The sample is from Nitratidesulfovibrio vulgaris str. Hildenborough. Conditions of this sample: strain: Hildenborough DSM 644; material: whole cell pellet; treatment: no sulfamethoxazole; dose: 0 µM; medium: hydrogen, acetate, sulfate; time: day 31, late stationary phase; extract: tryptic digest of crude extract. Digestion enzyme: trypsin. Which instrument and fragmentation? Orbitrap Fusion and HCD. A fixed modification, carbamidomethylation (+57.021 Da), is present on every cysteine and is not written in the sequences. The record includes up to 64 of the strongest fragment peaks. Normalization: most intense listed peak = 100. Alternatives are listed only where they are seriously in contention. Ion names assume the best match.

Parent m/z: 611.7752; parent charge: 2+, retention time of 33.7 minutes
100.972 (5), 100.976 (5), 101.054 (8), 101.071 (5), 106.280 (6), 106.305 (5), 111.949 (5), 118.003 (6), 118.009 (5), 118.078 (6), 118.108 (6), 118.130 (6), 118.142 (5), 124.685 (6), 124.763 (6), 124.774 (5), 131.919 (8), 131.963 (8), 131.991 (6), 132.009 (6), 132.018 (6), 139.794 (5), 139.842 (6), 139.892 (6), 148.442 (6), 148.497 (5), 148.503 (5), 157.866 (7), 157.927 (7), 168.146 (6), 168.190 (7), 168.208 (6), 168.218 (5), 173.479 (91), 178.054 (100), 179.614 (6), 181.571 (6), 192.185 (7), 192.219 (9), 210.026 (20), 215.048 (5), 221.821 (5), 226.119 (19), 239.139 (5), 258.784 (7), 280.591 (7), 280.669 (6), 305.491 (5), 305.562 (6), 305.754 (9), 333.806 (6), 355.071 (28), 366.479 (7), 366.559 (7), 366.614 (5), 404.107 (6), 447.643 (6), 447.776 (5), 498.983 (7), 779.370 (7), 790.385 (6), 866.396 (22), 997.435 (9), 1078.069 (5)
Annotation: 866.40 y7, 226.12 b3, 997.44 y8, 779.37 y6
Assignment: GPAMSLETCEK
Confidence: 0.90
Mods: only the fixed ones; Elemental formula: C49H83N13O19S2; Theoretical neutral mass: 1221.5370 Da; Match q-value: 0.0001; Organism: Nitratidesulfovibrio vulgaris; Observed mass: 1221.536 Da; Order taken from the database: G1-A3, L6-K11